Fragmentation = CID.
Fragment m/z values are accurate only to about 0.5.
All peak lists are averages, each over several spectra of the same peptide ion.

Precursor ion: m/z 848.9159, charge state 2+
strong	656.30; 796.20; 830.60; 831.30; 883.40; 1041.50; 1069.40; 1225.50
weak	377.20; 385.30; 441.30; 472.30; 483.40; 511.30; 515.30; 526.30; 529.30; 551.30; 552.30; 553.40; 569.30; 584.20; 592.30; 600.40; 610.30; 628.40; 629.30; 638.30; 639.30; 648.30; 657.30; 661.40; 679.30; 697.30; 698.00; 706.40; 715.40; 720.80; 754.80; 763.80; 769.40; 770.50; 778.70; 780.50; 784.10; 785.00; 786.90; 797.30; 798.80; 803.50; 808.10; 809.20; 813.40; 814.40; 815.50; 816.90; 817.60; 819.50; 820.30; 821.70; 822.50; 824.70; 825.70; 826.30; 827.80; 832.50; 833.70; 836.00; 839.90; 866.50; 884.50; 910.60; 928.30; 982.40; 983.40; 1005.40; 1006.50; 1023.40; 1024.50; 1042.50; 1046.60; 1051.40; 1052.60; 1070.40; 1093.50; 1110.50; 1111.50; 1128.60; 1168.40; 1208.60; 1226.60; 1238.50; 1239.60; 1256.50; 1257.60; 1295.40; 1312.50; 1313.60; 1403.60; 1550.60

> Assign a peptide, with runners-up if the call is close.
1. GIDVSGVSVNLSQM[Oxidation]M[Oxidation]K 0.99

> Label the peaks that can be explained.
y9 1069.40
y7 883.40
y5 656.30
b11 1041.50
y11 1225.50
y12 1312.50
y8 982.40
b7 628.40
y3 441.30
b7-H2O 610.30
y9 isotope 1070.40
y6 769.40
b13 1256.50
b11-H2O 1023.40
y4 569.30
prec-H2O^2 839.90
b8-H2O 697.30
y7 isotope 884.50
b12 1128.60
y13^2 706.40
y5 isotope 657.30
y10 1168.40
b8 715.40
b6-H2O 511.30
b13-H2O 1238.50
b12-H2O 1110.50
b15 1550.60
b5 472.30
y12 isotope 1313.60
b13 isotope 1257.60
y11 isotope 1226.60
y9-H2O 1051.40
y4-H2O 551.30
y8 isotope 983.40
b11 isotope 1042.50
b10 928.30
y11-NH3 1208.60
y6 isotope 770.50
y5-H2O 638.30
a7 600.40
b14 1403.60
b6 529.30
b7 isotope 629.30
b4 385.30

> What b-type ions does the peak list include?
b4, b5, b6, b7, b8, b10, b11, b12, b13, b14 and b15.

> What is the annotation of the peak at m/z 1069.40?
The peak at m/z 1069.40 belongs to y9, i.e. the last 9 residues (SVNLSQMMK), charge 1+.

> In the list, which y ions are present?
y3, y4, y5, y6, y7, y8, y9, y10, y11, y12 and y13.

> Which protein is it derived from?
Dihydrolipoyl dehydrogenase, mitochondrial (dld1, O00087), residues 113 to 128.